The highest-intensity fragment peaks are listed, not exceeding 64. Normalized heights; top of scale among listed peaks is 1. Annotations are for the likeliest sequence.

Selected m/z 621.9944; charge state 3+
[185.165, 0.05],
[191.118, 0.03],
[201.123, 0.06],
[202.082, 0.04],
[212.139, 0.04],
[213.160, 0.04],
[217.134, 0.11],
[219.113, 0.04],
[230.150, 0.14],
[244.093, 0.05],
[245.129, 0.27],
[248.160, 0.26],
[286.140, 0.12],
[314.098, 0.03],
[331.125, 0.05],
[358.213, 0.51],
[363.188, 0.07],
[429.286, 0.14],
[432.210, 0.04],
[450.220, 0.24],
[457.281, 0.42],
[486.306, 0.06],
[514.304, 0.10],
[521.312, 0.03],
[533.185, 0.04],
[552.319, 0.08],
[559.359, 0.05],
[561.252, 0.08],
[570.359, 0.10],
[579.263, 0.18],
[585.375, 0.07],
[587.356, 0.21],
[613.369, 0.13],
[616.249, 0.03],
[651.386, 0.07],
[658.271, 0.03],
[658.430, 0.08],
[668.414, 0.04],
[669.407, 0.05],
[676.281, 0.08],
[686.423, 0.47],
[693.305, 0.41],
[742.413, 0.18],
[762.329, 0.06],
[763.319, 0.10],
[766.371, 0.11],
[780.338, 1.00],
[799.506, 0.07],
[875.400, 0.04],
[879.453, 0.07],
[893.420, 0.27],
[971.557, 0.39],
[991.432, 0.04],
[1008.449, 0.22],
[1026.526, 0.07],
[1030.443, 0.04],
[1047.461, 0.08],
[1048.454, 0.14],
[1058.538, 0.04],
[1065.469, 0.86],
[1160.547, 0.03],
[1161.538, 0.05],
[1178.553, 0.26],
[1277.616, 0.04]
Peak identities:
- y2+, 248.160
- y3+, 363.188
- y4+, 450.220
- y5+, 579.263
- y6+, 693.305
- y7+, 780.338
- y8+, 893.420
- y9+, 1008.449
- y10+, 1065.469
- y11+, 1178.553
- y12+, 1277.616
- b2+, 230.150
- b5+, 587.356
- b6+, 686.423
- b7+, 799.506
- b9+, 971.557
- y4-H2O+, 432.210
- y5-H2O+, 561.252
- y6-NH3+, 676.281
- y7-H2O+, 762.329
- y10-H2O+, 1047.461
- y11-H2O+, 1160.547
- b2-H2O+, 212.139
- b6-H2O+, 668.414
- a5+, 559.359
- a6+, 658.430
- int. LV-CO, 185.165
- int. LS, 201.123
- int. SN, 202.082
- int. LV, 213.160
- int. PF-CO, 217.134
- int. NE, 244.093
- int. PF, 245.129
- int. IGD, 286.140
- int. SNE, 331.125
- int. PFL, 358.213
- int. PFLV, 457.281
- int. KPFL, 486.306
Assignment: TKPFLVIGDLSNESDTK [99%]
Modifications: none | Theoretical neutral mass: 1862.9626 Da | Mass error: -0.6 ppm | Intensity explained: 80% | Protein: Ketoreductase domain-containing protein (g.18729, A0A1B6GU46) | Order not fixed by the main ion series: T1-K2, P3-L5, T16-K17

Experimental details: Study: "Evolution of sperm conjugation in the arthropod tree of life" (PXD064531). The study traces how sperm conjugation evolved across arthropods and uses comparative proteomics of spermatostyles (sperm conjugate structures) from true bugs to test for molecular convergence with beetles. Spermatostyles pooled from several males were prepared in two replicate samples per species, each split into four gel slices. The sample: organism: Cuerna striata; material: spermatostyles (pooled from several males); extract: SDS-PAGE gel slice, in-gel tryptic digest; fraction: gel slice 4. Proteins were cut into peptides with trypsin. For these measurements the instrument was Orbitrap Fusion Lumos.